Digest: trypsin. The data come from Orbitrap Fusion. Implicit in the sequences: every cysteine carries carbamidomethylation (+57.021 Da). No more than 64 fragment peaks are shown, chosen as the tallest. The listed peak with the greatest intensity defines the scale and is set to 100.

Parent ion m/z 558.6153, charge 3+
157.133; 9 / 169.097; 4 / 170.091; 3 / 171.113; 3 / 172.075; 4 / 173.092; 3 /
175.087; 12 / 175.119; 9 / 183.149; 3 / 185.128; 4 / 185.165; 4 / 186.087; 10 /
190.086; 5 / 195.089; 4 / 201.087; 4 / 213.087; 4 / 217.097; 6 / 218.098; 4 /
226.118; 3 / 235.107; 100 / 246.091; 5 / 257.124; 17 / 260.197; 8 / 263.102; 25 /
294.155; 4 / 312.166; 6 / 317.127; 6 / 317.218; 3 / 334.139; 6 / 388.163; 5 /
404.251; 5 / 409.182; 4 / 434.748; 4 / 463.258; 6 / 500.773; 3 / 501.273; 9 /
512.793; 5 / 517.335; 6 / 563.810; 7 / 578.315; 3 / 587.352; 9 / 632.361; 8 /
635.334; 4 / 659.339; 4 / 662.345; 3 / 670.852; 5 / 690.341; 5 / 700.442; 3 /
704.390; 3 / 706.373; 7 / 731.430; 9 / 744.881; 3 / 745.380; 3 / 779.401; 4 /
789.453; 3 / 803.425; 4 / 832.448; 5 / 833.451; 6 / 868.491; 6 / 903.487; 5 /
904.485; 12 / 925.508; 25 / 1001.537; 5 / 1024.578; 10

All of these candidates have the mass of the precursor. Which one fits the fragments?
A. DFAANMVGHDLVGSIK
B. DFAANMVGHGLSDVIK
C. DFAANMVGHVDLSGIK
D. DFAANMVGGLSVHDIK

C fits best.

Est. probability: 99%
Identified fragments: a2 235.11; b2 263.10; y9 925.51; internal-AAN 257.12; y10 1024.58; internal-AN 186.09; y7 731.43; y2 260.20; y6 632.36; y14 2+ 706.37; internal-ANM 317.13; y5 517.34; y9 2+ 463.26; y8 868.49; b3 334.14; y13 2+ 670.85; internal-NM 246.09; internal-AANM 388.16; y4 404.25; y10 2+ 512.79; internal-GH 195.09; internal-NM-CO 218.10; y12 2+ 635.33; y8 2+ 434.75; internal-VGH 294.16; internal-GHVD 409.18; y11 2+ 578.32; y13-NH3 2+ 662.35; internal-GI 171.11; y3 317.22